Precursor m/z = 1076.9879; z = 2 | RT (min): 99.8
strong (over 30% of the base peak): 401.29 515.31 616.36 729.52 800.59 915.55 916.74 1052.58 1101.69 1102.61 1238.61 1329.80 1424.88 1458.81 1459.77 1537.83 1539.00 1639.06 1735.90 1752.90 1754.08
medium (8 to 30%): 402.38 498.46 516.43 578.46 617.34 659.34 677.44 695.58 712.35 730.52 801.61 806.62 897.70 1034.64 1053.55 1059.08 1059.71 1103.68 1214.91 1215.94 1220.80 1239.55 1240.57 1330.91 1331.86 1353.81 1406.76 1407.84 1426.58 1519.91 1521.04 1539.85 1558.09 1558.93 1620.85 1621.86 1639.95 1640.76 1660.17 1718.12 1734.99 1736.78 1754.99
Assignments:
mz,ion
401.29,y3
515.31,y4
616.36,y5
729.52,y6
800.59,y7
915.55,y8
1101.69,y9
1329.80,y11
1458.81,y12
1052.58,b9
1238.61,b10
1353.81,b11
1537.83,b13
1752.90,b15
578.46,b5-H2O
677.44,b6-H2O
1034.64,b9-H2O
1406.76,b12-H2O
1620.85,b14-H2O
402.38,y3 M+1
516.43,y4 M+1
617.34,y5 M+1
730.52,y6 M+1
801.61,y7 M+1
916.74,y8 M+1
1053.55,b9 M+1
1102.61,y9 M+1
1239.55,b10 M+1
1330.91,y11 M+1
1459.77,y12 M+1
1539.00,b13 M+1
1621.86,b14-H2O M+1
1754.08,b15 M+1
Candidate: DYDTTVEDLWDALTNPER
How sure: 99%
Could also be: n/a
Modifications: none | Chemical formula: C93H137N23O36 | Calculated monoisotopic mass: 2151.9597 Da | Precursor mass error: +0.7 ppm | Backbone bonds with an ion: 9 of 17 | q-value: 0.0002 | Residues whose order the peaks leave open: D1-V6, D8-L9, P16-R18

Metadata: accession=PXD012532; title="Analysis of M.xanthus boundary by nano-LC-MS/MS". Sample: Myxococcus xanthus DK 1622. Proteomics of Myxococcus xanthus colony boundaries formed between wild-type DK1622 and the incompatible immunity mutant ΔMXAN_0049 on agar plates. Cells from the boundary zone are compared with cells from non-boundary interaction zones (DK1622 against DK1622 and ΔMXAN_0049 against ΔMXAN_0049), with three biological replicates each. Sample conditions: strain: DK1622; material: colony cells from interaction zone; medium: CTT agar (1.5%); pairing: wild type with wild type (non-boundary); genotype: wild type. Peptides were generated by digestion with trypsin. Which instrument and fragmentation? LTQ Orbitrap Velos and CID. Fragments were measured at unit resolution, so match them within 0.5 m/z.